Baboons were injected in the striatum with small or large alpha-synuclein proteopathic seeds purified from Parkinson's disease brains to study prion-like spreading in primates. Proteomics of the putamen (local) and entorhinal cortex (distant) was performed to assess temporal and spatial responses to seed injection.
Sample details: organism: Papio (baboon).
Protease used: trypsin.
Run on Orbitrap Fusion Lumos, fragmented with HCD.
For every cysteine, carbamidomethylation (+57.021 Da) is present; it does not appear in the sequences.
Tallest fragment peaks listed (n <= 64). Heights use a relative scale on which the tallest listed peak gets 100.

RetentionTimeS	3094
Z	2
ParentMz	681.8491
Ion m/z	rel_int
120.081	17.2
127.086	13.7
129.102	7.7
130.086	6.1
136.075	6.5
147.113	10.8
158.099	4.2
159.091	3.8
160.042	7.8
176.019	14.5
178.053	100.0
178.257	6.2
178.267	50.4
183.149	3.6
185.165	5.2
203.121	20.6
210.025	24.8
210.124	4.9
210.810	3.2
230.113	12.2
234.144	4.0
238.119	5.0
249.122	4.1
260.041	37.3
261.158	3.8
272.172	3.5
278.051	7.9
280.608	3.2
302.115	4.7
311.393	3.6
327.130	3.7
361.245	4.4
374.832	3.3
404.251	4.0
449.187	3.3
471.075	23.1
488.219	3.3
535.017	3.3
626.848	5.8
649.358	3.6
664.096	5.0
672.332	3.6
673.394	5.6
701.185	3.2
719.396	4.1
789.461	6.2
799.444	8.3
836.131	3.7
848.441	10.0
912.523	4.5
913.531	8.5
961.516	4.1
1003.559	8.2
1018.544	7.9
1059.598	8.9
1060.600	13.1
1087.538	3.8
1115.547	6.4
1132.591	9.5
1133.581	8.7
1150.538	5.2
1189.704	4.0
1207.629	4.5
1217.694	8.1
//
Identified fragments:
| m/z | ion |
|---|---|
| 147.113 | y1 +K |
| 234.144 | y2 +S |
| 404.251 | y4 +GL |
| 719.396 | y7 +DSI |
| 848.441 | y8 +E |
| 961.516 | y9 +L |
| 1018.544 | y10 +G |
| 1132.591 | y11 +N |
| 129.102 | y1-18 |
| 130.086 | y1-17 |
| 1115.547 | y11-17 |
| 203.121 | a2 |
Sequence: MVNGLEDSIGLSK 90%
Monoisotopic mass: 1361.6861 Da; Precursor mass error: -1.8 ppm; Matched intensity: 16%; Backbone bonds with an ion: 8 of 12; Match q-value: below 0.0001; From protein: Leucine-rich PPR motif-containing protein, mitochondrial (LRPPRC, A0A096N260); Residues: 1231-1243; Precursor neutral mass: 1361.684 Da